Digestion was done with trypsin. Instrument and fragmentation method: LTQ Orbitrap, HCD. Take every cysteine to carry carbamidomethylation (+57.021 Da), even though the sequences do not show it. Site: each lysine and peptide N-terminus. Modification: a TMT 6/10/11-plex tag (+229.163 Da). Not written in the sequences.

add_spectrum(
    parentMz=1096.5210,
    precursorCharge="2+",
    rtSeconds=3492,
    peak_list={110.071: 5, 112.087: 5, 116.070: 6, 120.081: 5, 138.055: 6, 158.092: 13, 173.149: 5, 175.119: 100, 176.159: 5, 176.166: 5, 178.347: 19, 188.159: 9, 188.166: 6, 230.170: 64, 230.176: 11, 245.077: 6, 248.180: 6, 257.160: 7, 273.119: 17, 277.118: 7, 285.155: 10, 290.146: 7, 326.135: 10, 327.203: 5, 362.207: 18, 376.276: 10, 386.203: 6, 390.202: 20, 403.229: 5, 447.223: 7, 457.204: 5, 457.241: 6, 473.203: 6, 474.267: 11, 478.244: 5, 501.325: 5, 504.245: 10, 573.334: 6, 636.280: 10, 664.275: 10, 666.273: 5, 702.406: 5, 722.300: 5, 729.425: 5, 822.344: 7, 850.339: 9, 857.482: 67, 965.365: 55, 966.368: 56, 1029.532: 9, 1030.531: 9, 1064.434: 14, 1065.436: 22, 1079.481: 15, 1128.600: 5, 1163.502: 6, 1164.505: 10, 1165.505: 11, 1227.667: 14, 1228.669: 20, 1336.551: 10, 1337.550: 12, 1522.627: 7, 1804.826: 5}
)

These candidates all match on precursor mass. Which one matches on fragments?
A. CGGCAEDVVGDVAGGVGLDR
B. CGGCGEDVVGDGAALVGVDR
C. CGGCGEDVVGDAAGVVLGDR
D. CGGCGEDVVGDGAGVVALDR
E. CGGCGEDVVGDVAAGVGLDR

Answer D: CGGCGEDVVGDGAGVVALDR.

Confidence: probable, 90%
Fragment matches: 112.09 [imm. R-NH3] | 158.09 [y1-NH3] | 175.12 [y1] | 230.17 [tag ion] | 245.08 [int(ED)] | 273.12 [y2-NH3] | 285.16 [int(GAGV)] | 290.15 [y2] | 327.20 [int(AGVV)] | 362.21 [a1] | 386.20 [y3-NH3] | 390.20 [b1] | 403.23 [y3] | 447.22 [b2] | 457.24 [y4-NH3] | 474.27 [y4] | 478.24 [y10-NH3^2] | 504.25 [b3] | 573.33 [y5] | 636.28 [a4] | 664.28 [b4] | 729.43 [y7] | 822.34 [a6] | 850.34 [b6] | 857.48 [y9] | 965.37 [b7] | 966.37 [b7 13C] | 1029.53 [y11] | 1030.53 [y11 13C] | 1064.43 [b8] | 1128.60 [y12] | 1163.50 [b9] | 1227.67 [y13] | 1228.67 [y13 13C]